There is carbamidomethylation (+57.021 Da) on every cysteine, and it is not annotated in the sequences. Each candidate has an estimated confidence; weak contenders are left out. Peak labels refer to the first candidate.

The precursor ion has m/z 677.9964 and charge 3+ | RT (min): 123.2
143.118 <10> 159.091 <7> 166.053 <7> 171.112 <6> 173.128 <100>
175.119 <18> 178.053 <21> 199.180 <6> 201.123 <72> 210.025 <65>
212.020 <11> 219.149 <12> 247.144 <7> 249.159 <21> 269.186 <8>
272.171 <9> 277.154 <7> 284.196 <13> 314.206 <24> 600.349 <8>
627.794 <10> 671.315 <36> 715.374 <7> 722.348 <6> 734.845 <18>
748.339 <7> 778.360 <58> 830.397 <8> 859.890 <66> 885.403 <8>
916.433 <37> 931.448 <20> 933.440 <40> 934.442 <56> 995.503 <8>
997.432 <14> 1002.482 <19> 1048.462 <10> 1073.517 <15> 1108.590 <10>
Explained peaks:
y1	175.119
y5	671.315
y9	997.432
y11(2+)	627.794
y13(2+)	734.845
y14(2+)	778.360
y15(2+)	859.890
y16(2+)	916.433
b2	201.123
b3	314.206
a2	173.128
internal LY-28	249.159
internal LY	277.154
Peptide candidates:
#1 SLLYSDVTRPGGN[Deamidated]MYTTR: high, 85%
#2 something unlisted: very low, 15%
Chemical formula: C87H138N24O30S
Monoisotopic mass: 2030.9731 Da
Precursor error: -2.8 ppm
Explained intensity: 54%
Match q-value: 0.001
From protein: Allophycocyanin beta subunit apoprotein (Osc7112_3248, K9VI63)
Position in protein: 59-76

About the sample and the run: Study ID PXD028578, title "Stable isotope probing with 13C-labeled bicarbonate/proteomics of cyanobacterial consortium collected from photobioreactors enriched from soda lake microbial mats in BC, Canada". Derived from Phormidium sp. OSCR. Sample details: material: cell pellet; treatment: 13C-bicarbonate (2% 13C); setting: stirred photobioreactor, 16:8 h light:dark. Enzymatic digestion was performed using trypsin. Instrument and fragmentation method: Q Exactive, HCD.